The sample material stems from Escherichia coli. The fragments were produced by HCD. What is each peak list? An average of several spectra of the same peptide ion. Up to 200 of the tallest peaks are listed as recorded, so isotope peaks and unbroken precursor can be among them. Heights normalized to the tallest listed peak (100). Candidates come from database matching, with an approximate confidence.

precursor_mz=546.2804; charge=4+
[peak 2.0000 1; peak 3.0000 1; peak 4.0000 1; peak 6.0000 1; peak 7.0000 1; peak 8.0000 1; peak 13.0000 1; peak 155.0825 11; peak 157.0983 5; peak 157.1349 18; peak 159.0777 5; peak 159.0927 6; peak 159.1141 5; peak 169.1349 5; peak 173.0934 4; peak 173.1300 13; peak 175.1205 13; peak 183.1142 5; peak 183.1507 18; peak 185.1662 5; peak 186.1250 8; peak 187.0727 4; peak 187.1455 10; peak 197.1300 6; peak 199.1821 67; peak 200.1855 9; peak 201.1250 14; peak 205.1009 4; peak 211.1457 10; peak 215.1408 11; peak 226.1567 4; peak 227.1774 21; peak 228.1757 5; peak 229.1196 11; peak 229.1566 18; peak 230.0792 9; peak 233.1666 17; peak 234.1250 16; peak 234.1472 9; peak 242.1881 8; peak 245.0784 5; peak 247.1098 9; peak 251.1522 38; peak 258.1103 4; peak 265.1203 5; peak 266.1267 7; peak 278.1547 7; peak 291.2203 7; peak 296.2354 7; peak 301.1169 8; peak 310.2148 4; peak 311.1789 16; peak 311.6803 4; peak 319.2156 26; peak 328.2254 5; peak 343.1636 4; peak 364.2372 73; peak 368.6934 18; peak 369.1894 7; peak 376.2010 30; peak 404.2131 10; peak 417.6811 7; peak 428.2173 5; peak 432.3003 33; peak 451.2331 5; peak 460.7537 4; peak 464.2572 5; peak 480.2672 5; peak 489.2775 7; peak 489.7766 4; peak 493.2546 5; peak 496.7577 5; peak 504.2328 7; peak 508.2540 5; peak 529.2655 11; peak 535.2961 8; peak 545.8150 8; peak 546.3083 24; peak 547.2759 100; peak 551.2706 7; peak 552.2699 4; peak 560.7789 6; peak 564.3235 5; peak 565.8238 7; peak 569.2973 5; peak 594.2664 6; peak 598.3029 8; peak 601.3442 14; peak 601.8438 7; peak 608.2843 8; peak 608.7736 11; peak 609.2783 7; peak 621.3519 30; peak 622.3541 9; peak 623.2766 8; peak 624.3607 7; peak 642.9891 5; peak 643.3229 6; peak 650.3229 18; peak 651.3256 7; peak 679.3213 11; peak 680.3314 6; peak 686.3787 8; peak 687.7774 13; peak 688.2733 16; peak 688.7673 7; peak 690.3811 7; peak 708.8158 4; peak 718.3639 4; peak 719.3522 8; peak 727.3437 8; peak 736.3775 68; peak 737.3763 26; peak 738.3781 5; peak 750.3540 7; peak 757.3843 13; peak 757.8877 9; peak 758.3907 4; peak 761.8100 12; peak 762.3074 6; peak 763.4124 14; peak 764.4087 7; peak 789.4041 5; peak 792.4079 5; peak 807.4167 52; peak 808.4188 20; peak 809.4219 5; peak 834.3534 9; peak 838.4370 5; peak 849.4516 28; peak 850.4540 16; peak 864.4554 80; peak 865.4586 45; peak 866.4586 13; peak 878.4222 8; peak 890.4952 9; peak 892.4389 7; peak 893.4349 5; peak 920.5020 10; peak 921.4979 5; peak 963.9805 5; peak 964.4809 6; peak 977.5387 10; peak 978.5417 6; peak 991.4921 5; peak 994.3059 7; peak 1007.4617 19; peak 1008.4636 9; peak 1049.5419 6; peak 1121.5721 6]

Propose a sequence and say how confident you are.
1. AAIDNAIHQAQELAN[Deamidated]GFNRK (prob. 99%)

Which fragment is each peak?
internal DNA at 301.12 | y5^2 at 311.18 | y5^2 M+1 at 311.68 | internal IDN at 343.16 | y6^2 at 368.69 | y6^2 M+1 at 369.19 | y7^2 at 404.21 | y8^2 at 460.75 | y4 at 564.32 | y5 at 621.35 | y5 M+1 at 622.35 | y17^3 at 642.99 | y17^3 M+1 at 643.32 | y6-17 at 719.35 | y6 at 736.38 | y6 M+1 at 737.38 | y6 M+2 at 738.38 | y13^2 at 757.38 | y13^2 M+1 at 757.89 | y13^2 M+2 at 758.39 | y7 at 807.42 | y7 M+1 at 808.42 | y7 M+2 at 809.42 | y15^2 at 849.45 | y8 at 920.50 | y8 M+1 at 921.50 | y17^2 at 963.98 | y17^2 M+1 at 964.48 | y9 at 1049.54

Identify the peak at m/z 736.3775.
Peak m/z 736.3775 -> y6: the last 6 residues (NGFNRK), charge 1+.

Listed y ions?
y4, y5, y6, y7, y8, y9, y13, y15 and y17.